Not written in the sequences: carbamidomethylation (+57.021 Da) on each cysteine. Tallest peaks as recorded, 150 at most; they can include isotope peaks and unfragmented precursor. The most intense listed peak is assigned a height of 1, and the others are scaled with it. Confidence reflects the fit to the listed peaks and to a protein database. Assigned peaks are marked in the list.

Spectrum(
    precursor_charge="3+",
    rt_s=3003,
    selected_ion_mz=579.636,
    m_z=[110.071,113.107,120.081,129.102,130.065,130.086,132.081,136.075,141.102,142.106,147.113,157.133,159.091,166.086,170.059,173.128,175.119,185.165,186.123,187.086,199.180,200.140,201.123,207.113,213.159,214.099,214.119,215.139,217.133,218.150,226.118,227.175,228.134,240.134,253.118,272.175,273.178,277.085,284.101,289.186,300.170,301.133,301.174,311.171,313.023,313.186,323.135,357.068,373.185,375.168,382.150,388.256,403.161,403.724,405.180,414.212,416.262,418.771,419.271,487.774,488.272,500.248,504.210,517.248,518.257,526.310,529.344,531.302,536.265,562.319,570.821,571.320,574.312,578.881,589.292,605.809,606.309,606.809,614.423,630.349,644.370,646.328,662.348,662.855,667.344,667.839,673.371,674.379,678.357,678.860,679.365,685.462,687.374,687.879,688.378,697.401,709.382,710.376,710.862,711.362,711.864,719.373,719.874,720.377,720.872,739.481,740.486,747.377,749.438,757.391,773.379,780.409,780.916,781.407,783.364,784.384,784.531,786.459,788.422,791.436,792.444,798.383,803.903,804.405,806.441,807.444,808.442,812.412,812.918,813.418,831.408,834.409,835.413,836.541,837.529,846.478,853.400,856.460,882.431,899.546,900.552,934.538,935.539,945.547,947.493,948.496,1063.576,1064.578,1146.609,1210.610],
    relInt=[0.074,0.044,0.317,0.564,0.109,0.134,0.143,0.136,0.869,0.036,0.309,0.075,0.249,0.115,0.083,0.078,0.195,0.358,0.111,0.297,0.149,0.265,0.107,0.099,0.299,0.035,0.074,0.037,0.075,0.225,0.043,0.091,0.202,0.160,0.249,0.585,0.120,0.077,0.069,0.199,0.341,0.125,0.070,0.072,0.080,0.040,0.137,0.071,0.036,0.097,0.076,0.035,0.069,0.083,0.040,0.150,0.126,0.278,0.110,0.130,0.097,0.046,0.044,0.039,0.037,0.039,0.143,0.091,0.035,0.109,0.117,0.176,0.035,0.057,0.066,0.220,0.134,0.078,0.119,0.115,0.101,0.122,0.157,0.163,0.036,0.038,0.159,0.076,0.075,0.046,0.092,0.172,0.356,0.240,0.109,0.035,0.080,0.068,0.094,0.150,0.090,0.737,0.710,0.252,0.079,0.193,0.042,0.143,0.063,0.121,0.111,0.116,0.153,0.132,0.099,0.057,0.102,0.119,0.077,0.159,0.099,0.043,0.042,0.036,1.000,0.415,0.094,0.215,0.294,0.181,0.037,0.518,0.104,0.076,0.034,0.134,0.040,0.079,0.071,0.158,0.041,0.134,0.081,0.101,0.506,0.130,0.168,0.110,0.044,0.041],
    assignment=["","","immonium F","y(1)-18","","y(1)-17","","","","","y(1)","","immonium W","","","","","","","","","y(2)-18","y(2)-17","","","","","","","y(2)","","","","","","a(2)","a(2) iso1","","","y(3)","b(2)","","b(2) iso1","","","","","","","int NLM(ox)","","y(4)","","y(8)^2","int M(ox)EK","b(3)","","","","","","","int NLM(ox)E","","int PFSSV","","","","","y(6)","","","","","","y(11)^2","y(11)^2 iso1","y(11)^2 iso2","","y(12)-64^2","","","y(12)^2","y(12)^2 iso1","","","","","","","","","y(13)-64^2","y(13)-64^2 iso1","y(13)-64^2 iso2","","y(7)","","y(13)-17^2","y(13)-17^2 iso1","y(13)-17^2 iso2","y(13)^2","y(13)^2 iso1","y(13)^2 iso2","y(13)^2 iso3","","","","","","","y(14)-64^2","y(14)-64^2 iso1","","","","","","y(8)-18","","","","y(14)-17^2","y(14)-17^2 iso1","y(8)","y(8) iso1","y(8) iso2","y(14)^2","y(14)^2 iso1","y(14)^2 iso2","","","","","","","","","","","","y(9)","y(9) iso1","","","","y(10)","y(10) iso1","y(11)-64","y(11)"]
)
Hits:
1. LWNLM(ox)EKPFSSVAAK (probable, 90%)
Modified residues: oxidation on M5
Chemical formula: C80H125N19O22S
Explained intensity: 49%
Cleavages seen: 13 of 14
Source protein: Potassium voltage-gated channel subfamily V member 2 (KCNV2, Q8TDN2)

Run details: Species of origin: Homo sapiens. Protease used: trypsin. Fragment ions were generated by HCD.